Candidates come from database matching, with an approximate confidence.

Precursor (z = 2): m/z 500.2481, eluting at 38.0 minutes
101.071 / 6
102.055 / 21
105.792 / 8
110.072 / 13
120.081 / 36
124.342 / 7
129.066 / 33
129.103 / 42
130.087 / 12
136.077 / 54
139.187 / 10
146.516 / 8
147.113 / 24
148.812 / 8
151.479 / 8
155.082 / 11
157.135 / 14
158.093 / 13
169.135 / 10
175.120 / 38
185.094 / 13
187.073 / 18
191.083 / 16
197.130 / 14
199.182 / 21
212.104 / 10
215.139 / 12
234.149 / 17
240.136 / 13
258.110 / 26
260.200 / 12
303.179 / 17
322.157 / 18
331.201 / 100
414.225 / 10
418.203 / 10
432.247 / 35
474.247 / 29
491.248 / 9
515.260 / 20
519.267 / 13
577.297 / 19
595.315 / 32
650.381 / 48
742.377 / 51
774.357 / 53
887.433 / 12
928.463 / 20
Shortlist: {"AGEFYTPSK": 0.99}
Modifications: none; Theoretical neutral mass: 998.4709 Da; Bond coverage: 7 of 8; Precursor neutral mass: 998.482 Da; Residues the ladder does not order: A1-G2
Identified fragments: {"a2": 101.071, "imm. E": 102.055, "imm. F": 120.081, "b2": 129.066, "y1-H2O": 129.103, "y1-NH3": 130.087, "imm. Y": 136.077, "y1": 147.113, "internal PS": 185.094, "internal GE": 187.073, "y2": 234.149, "b3": 258.110, "y3": 331.201, "y4": 432.247, "y5-H2O": 577.297, "y5": 595.315, "y6": 742.377}

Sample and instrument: Digestion of the proteins employed trypsin. Mass spectrometer Orbitrap Fusion Lumos, fragmentation HCD.